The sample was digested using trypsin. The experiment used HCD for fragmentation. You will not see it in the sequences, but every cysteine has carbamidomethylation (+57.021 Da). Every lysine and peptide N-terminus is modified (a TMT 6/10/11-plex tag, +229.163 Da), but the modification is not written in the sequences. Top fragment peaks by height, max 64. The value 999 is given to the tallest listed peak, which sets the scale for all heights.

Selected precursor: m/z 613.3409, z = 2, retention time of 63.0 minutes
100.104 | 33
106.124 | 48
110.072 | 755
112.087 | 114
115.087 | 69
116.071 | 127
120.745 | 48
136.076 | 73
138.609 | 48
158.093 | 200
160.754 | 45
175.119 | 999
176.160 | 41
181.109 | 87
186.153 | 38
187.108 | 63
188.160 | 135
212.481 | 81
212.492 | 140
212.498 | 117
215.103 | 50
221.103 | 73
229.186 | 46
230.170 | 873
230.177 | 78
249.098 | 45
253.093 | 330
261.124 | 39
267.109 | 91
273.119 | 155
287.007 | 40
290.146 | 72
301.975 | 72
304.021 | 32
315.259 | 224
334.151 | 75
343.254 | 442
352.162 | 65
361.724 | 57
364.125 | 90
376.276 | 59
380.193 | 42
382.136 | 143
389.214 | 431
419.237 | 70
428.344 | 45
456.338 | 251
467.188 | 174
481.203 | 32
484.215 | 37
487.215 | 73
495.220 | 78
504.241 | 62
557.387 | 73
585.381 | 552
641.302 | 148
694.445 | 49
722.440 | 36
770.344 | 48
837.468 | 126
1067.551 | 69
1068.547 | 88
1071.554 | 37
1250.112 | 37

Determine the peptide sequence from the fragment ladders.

The 2+ precursor at m/z 613.3409 corresponds to a neutral mass of 1224.667 Da.

From the C-terminus, the y series, with water plus one proton (19.018) as its origin:
y1 175.119: +156.101 = R
y2 290.146: +115.027 = D
y3 389.214: +99.068 = V
y4 504.241: +115.027 = D
y5 641.302: +137.061 = H
y6 770.344: +129.042 = E
The gap from the last y ion to the whole peptide (MH+) is 455.33, which corresponds to a gap consistent with L/I + L/I, after taking off the terminal +229.16

b fragments, read from the N-terminus, starting with one proton (1.007):
b1 343.254: +342.247 = L/I with the terminal +229.16
b2 456.338: +113.084 = L/I
b3 585.381: +129.043 = E
b4 722.440: +137.059 = H
b5 837.468: +115.028 = D
Spacing between the final b ion and MH+ minus water: 370.20 = a gap (residues unknown)

The match is the peptide LLEHDVDR. Its calculated mass is 1224.667 Da. These steps cannot tell L from I.

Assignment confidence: high
Fragment matches: 110.072 H immonium, 112.087 R-NH3 immonium, 158.093 y1-NH3, 175.119 y1, 187.108 int DV-CO, 215.103 int DV, 230.170 whole tag, 249.098 int EH-H2O, 253.093 int HD, 267.109 int EH, 273.119 y2-NH3, 290.146 y2, 315.259 a1, 343.254 b1, 352.162 int HDV, 361.724 b4++, 364.125 int EHD-H2O, 380.193 int LEH, 382.136 int EHD, 389.214 y3, 419.237 b5++, 428.344 a2, 456.338 b2, 467.188 int HDVD, 481.203 int EHDV, 487.215 y4-NH3, 495.220 int LEHD, 504.241 y4, 557.387 a3, 585.381 b3, 641.302 y5, 694.445 a4, 722.440 b4, 770.344 y6, 837.468 b5